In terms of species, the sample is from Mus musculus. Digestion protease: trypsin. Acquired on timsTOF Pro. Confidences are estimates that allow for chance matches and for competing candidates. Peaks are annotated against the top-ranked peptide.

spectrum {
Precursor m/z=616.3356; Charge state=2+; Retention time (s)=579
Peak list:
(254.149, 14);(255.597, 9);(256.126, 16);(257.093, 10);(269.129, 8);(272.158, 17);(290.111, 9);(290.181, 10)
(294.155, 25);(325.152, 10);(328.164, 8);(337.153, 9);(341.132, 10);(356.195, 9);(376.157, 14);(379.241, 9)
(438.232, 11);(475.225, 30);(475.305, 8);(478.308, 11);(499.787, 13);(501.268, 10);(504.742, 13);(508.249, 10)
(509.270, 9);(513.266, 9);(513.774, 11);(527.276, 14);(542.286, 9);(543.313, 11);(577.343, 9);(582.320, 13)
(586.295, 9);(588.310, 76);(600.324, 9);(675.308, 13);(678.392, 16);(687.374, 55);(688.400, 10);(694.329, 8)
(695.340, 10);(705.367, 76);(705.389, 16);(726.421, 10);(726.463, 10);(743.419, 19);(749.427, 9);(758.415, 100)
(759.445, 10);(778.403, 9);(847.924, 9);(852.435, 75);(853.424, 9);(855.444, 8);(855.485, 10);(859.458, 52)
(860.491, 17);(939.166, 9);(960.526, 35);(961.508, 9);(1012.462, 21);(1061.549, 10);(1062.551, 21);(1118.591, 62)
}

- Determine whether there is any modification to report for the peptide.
  None to report.

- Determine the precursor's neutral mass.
  Applying (m/z − 1.00728) × 2 yields 1230.657 Da.

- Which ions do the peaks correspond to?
  y7: 758.415
y5: 588.310
y6: 687.374
y8: 859.458
y4: 475.225
VGH internal: 294.155
b3: 272.158
b3-H2O: 254.149
y3: 376.157
b6-H2O: 527.276
y10: 1061.549

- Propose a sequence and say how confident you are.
  - LGTTTAVIVGHY, probability 0.99